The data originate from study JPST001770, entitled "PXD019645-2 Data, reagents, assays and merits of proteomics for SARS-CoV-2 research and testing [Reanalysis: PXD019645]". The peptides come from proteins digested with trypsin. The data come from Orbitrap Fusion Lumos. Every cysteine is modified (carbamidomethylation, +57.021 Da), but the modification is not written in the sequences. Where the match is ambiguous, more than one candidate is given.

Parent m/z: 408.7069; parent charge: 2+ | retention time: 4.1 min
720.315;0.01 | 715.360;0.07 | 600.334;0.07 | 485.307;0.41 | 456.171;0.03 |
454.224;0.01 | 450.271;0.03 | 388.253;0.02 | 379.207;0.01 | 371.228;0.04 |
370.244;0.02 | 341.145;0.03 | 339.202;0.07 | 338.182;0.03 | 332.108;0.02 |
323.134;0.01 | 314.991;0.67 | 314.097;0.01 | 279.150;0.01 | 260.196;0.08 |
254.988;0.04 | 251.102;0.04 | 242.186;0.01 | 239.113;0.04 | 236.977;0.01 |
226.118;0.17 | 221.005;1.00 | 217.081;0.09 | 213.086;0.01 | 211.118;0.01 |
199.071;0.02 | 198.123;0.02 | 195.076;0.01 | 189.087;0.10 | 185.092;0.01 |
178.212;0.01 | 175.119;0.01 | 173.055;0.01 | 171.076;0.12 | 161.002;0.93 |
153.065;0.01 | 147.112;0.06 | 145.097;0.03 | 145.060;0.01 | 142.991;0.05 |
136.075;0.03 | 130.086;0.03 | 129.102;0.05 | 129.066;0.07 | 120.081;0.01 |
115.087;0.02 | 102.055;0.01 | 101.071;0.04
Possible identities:
* TDDPQLK (0.50)
* TDDPQIK (0.50)
Annotated peaks (first sequence):
147.11 → y1
260.20 → y2
388.25 → y3
485.31 → y4
600.33 → y5
715.36 → y6
217.08 → b2
332.11 → b3
129.10 → y1-H2O
130.09 → y1-NH3
242.19 → y2-H2O
370.24 → y3-H2O
371.23 → y3-NH3
199.07 → b2-H2O
314.10 → b3-H2O
189.09 → a2
339.20 → PQL internal
341.15 → DPQ internal
456.17 → DDPQ internal
101.07 → immonium Q